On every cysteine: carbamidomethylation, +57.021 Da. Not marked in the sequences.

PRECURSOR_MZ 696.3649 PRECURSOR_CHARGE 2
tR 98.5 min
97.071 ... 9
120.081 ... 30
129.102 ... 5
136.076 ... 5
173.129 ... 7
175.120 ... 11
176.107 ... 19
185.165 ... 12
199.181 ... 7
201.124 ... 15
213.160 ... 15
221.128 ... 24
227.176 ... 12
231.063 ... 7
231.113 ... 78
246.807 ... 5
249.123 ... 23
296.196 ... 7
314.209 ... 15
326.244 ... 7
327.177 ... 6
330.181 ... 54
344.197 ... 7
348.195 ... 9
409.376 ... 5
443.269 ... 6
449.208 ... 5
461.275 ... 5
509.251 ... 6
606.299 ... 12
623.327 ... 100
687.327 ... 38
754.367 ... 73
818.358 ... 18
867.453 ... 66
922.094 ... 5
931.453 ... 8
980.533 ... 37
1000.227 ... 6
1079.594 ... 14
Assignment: FTVLLMPNGPM(+15.99)R
Confidence: 98%
Molecular formula: C62H102N16O16S2
Bond coverage: 6 of 11
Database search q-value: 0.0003
Protein match: Proliferation-associated protein 2G4 (PA2G4, Q9UQ80)
Organism: Homo sapiens
Observed mass: 1390.715 Da
Order taken from the database: F1-T2, P7-M11
Fragment ions:
ion	m/z
immonium F	120.08
y1	175.12
a2	221.13
b2-H2O	231.11
b2	249.12
int. TVL-H2O	296.20
int. TVL	314.21
int. VLL	326.24
b3-H2O	330.18
b3	348.20
b4-H2O	443.27
b4	461.28
y6-CH4SO	623.33
y6	687.33
y7-CH4SO	754.37
y7	818.36
y8-CH4SO	867.45
y8	931.45
y9-CH4SO	980.53

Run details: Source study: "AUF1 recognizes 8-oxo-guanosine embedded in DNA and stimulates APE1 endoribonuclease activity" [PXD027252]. The sample originates from Homo sapiens. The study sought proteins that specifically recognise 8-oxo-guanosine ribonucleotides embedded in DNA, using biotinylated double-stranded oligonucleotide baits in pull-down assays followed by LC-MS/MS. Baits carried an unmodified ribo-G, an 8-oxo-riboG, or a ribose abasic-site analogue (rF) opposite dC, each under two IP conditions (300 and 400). Experimental condition: treatment: bait: dsDNA with 8-oxo-riboG. Proteolytic enzyme: trypsin. Mass spectrometer: Q Exactive. Fragmentation method: HCD.